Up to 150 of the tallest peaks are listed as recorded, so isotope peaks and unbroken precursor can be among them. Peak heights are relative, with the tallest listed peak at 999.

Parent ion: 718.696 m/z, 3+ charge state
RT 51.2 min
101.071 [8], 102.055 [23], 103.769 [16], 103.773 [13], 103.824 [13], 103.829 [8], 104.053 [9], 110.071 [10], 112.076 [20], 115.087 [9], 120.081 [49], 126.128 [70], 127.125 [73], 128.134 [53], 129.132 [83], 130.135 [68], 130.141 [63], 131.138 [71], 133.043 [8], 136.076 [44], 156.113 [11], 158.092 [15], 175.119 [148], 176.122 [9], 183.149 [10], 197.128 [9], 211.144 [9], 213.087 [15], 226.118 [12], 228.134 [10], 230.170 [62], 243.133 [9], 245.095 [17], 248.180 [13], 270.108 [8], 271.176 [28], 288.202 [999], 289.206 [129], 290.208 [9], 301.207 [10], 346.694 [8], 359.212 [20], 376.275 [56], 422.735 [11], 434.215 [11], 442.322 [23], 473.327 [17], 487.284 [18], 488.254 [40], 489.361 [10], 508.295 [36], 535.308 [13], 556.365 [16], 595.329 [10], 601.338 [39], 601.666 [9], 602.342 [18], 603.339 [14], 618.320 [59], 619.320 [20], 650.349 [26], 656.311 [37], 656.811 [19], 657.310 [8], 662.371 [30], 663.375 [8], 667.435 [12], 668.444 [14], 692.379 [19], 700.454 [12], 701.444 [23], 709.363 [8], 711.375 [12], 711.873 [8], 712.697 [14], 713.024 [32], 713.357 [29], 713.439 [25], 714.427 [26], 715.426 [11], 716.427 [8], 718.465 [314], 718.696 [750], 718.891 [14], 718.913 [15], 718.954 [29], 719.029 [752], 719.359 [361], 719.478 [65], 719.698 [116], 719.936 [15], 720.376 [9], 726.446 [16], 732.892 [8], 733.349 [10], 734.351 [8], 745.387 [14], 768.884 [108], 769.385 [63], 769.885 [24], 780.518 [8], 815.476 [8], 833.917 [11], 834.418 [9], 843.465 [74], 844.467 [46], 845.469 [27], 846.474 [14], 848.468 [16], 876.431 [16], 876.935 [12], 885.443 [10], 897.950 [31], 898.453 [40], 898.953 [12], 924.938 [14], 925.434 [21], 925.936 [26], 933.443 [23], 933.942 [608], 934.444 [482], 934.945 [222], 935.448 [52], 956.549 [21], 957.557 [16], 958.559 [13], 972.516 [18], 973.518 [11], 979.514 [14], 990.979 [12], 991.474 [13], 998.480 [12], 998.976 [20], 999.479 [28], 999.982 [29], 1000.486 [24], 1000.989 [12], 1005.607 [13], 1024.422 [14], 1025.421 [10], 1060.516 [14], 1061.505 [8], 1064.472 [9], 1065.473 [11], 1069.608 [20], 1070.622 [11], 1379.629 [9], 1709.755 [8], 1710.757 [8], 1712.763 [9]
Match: [TMT6plex]-EEILELLNSEDSQDIR + a sodium ion in place of a proton (+21.982 Da) (site open)
Estimated confidence: strong
Precursor neutral mass: 2153.066 Da
Fragment annotation: y2 = 288.202; prec+++ = 718.696; y1 = 175.119; y2 isotope = 289.206; reporter = 129.132; b5 = 843.465; reporter = 127.125; reporter = 131.138; reporter = 126.128; reporter = 130.135; reporter = 130.141; tag ion = 230.170; y5 = 618.320; reporter = 128.134; b5 isotope = 844.467; b2 = 488.254; b3 = 601.338; y11++ = 656.311; prec-NH3+++ = 713.024; prec-NH3+++ isotope = 713.357; y2-NH3 = 271.176; b5 2nd isotope = 845.469; b4 = 714.427; immonium E = 102.055; b6 = 956.549; b1 = 359.212; y5 isotope = 619.320; y11++ isotope = 656.811; b3 isotope = 602.342; b6 isotope = 957.557; y1-NH3 = 158.092; b5 3rd isotope = 846.474; prec-H2O+++ = 712.697; b6 2nd isotope = 958.559; y14++ = 833.917; b4 isotope = 715.426; y6 = 733.349; int LN = 228.134; y1 isotope = 176.122; y2 2nd isotope = 290.208; int EI = 243.133; y14++ isotope = 834.418; y11++ 2nd isotope = 657.310; b4 2nd isotope = 716.427; immonium Q = 101.071; y6 isotope = 734.351; a5 = 815.476

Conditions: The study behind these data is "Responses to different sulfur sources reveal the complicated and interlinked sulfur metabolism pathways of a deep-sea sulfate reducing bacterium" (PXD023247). The analysed material came from Oceanidesulfovibrio marinus. Sample details: run type: fraction series; strain: CS1; material: cells. Peptides were produced with trypsin as the protease. Fragment spectra were generated by HCD and measured on Q Exactive Plus.